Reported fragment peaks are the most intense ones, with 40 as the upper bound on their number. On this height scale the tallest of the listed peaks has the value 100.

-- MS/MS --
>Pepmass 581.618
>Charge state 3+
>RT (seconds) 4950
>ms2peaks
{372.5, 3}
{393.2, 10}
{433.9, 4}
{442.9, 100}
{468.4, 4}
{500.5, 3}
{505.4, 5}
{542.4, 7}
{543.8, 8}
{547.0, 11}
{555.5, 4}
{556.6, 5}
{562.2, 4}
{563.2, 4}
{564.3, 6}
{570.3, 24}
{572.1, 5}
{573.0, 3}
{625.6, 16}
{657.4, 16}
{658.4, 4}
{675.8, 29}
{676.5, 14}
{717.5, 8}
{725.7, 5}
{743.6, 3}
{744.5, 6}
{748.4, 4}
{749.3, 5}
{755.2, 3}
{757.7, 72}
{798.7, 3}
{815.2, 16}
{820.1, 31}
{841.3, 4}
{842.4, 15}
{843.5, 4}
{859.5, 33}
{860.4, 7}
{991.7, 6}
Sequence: NDYTHIDVKDTFFK, confident
Mods: none | Share of listed intensity explained: 67% | Protein match: Phosphoribosylformylglycinamidine synthase subunit PurL (purL, A6QFS7) | Species: Staphylococcus aureus | Precursor neutral mass: 1741.832 Da | Residues whose order the peaks leave open: H5-I6, V8-K9, T11-K14
Fragment ions:
393.2 b3
442.9 y7²⁺
500.5 y8²⁺
542.4 y4
543.8 b9²⁺ or y13³⁺
625.6 y10²⁺
657.4 y5
658.4 y5 isotope
675.8 y11²⁺
744.5 b6
757.7 y12²⁺
815.2 y13²⁺
842.4 b7-NH3
843.5 b7-NH3 isotope
859.5 b7
860.4 b7 isotope

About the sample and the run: Species of origin: Staphylococcus aureus subsp. aureus str. Newman. Conditions of this sample: strain: Newman; material: cells; medium: chemically defined medium without methionine; treatment: methionine addition after methionine deprivation; dose: 10 mM methionine; time: 240 min after methionine addition; method: Orbitrap Elite, label-free. Cleaved with trypsin. Fragmentation type: CID. Fragments were measured at unit resolution, so match them within 0.5 m/z.